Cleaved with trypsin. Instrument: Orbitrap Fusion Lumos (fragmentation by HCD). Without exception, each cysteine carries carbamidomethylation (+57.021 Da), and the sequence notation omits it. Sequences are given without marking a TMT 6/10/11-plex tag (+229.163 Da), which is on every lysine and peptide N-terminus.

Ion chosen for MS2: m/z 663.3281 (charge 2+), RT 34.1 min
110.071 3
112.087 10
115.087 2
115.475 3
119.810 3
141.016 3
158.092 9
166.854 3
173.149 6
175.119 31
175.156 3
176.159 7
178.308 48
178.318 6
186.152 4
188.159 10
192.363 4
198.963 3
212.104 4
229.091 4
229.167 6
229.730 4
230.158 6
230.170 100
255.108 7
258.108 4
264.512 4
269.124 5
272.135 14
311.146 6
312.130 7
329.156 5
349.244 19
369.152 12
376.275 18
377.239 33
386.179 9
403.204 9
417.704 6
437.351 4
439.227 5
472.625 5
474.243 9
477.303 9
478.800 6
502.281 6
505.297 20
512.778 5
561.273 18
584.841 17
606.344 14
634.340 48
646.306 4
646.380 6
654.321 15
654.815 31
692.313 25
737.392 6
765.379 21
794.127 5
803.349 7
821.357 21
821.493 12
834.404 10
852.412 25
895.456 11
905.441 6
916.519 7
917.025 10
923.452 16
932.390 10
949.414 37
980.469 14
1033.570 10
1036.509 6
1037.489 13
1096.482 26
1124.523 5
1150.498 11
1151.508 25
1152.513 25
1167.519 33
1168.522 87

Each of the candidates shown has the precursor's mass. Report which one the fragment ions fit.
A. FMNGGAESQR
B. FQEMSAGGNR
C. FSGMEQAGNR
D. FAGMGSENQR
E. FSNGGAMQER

Candidate B. Per candidate, the matched b and y ions number 3 for A, 15 for B, 5 for C, 5 for D and 3 for E.

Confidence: 0.99
Peak annotations:
y1 175.119
y4 403.204
y5 474.243
y6 561.273
y7 692.313
y8 821.357
y9 949.414
b1 377.239
b2 505.297
b3 634.340
b4 765.379
b5 852.412
b6 923.452
b7 980.469
b8 1037.489
y1-NH3 158.092
y2-NH3 272.135
y3-NH3 329.156
y4-NH3 386.179
y8-H2O 803.349
y9-NH3 932.390
b5-H2O 834.404
b6-H2O 905.441
a1 349.244
a2 477.303
a3 606.344
a6 895.456
prec-H2O^2 654.321
prec-NH3^2 654.815
int. GGN 229.091
int. QE 258.108
imm R-NH3 112.087
intact tag 230.170